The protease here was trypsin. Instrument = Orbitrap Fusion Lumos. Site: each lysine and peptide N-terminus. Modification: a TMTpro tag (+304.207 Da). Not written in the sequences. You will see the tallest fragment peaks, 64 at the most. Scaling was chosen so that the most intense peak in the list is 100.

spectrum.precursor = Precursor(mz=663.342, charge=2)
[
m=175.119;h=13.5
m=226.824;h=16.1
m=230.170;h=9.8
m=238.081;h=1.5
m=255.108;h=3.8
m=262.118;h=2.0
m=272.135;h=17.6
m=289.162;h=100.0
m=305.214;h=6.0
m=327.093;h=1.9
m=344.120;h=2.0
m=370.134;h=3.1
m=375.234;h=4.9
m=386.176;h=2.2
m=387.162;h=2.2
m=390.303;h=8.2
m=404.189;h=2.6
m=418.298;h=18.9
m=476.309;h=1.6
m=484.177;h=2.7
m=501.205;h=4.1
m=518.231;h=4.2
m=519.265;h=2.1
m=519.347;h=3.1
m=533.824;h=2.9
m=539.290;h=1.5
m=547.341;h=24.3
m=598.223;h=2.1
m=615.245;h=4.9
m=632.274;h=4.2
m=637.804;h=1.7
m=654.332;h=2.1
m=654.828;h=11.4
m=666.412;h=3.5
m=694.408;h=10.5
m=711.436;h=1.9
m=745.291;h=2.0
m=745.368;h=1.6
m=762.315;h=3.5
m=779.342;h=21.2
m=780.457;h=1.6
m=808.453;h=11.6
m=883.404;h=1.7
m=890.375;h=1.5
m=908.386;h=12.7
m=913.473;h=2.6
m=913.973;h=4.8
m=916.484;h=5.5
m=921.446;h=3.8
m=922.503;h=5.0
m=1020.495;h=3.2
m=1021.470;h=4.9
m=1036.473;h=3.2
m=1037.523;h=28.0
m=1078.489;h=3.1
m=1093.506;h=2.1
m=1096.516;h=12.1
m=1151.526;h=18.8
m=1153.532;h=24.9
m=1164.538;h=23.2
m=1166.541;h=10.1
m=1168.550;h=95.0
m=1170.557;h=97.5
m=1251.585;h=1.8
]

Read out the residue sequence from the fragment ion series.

The uncharged mass of the precursor at m/z 663.342 (2+) is 1324.669 Da.

For the y series, read from the C-terminus and start from water plus a proton (19.018):
y1 175.119: +156.101 = R
y2 289.162: +114.043 = N
y3 404.189: +115.027 = D
y4 518.231: +114.042 = N
y5 632.274: +114.043 = N
y6 779.342: +147.068 = F
y7 908.386: +129.044 = E
The gap from the last y ion to the whole peptide (MH+) is 417.29, which corresponds to L/I with the terminal +304.21

b ladder from the N-terminus, baseline proton = 1.007:
b1 418.298: +417.291 = L/I with the terminal +304.21
b2 547.341: +129.043 = E
b3 694.408: +147.067 = F
b4 808.453: +114.045 = N
b5 922.503: +114.050 = N
b6 1037.523: +115.020 = D
From the end of the b ladder to the whole peptide (MH+, less water): 270.14 = a gap consistent with N + R

So the match is LEFNNDNR, and its mass works out to 1324.670 Da. Telling L from I takes more than these masses.

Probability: 99%
What each peak is:
289.162,y2
1037.523,b6
547.341,b2
779.342,y6
418.298,b1
272.135,y2-NH3
175.119,y1
908.386,y7
808.453,b4
654.828,prec-NH3++
694.408,b3
390.303,a1
305.214,cleaved tag
922.503,b5
615.245,y5-NH3
518.231,y4
632.274,y5
501.205,y4-NH3
666.412,a3
762.315,y6-NH3
1020.495,b6-NH3
519.347,a2
404.189,y3
386.176,y3-H2O
387.162,y3-NH3
654.332,prec-H2O++
344.120,internal NND
262.118,internal FN
780.457,a4
890.375,y7-H2O